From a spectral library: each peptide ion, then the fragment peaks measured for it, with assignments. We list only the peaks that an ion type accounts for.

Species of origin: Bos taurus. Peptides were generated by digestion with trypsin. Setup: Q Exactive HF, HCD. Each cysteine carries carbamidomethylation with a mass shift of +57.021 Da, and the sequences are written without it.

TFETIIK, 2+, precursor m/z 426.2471
* 147.113=18 (y1)
* 187.144=3 (TI-CO internal)
* 213.086=6 (ET-H2O internal)
* 215.139=3 (TI internal)
* 221.128=100 (a2)
* 231.096=3 (ET internal)
* 242.188=3 (y2-H2O)
* 249.123=16 (b2)
* 260.196=16 (y2)
* 326.171=12 (ETI-H2O internal)
* 344.182=12 (ETI internal)
* 360.155=6 (b3-H2O)
* 373.285=5 (y3)
* 378.166=5 (b3)
* 474.326=13 (y4)
* 585.364=13 (y5-H2O)
* 603.371=51 (y5)
* 750.438=24 (y6)
P(correct): 99%

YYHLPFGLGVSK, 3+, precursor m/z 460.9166
* 147.113=25 (y1)
* 216.134=26 (y2-H2O)
* 234.145=90 (y2)
* 390.235=95 (y4)
* 464.194=97 (b3)
* 560.342=100 (y6)
* 577.278=23 (b4)
* 707.407=28 (y7)
P(correct): 99%